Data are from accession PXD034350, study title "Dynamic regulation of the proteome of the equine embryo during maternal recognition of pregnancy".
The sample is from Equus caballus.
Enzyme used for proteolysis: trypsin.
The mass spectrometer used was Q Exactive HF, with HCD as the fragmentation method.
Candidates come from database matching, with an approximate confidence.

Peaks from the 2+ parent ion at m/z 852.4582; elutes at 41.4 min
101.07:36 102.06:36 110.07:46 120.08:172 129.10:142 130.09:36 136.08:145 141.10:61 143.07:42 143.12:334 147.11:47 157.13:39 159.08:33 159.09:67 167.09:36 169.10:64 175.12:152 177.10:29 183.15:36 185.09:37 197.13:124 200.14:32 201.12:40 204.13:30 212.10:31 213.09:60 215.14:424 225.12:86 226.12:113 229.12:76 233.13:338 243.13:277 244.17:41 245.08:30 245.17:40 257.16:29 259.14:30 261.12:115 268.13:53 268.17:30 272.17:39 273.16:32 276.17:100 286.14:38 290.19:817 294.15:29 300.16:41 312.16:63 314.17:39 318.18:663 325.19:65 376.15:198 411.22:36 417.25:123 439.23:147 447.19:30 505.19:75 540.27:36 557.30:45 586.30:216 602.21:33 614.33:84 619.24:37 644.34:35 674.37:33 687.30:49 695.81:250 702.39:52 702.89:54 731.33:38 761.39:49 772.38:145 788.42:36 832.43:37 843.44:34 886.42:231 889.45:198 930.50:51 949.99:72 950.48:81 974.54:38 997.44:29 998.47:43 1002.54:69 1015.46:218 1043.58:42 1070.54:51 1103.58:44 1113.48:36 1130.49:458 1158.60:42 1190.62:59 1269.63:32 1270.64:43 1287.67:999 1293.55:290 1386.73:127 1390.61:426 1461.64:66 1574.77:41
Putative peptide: [+57.0215]-LFVPSTIGAFGPTSPR [70%] or other [30%]
Precursor neutral mass: 1702.902 Da
Fragment matches: y1 = 175.12; y2 = 272.17; y5 = 557.30; y6 = 614.33; y7 = 761.39; y8 = 832.43; y9 = 889.45; y10 = 1002.54; y11 = 1103.58; y12 = 1190.62; y13 = 1287.67; y13(2+) = 644.34; y14 = 1386.73; b2 = 318.18; b3 = 417.25; b6 = 702.39; y13-NH3 = 1270.64; a1 = 143.12; a2 = 290.19; int(PST-H2O) = 268.13; int(PST) = 286.14; imm. F = 120.08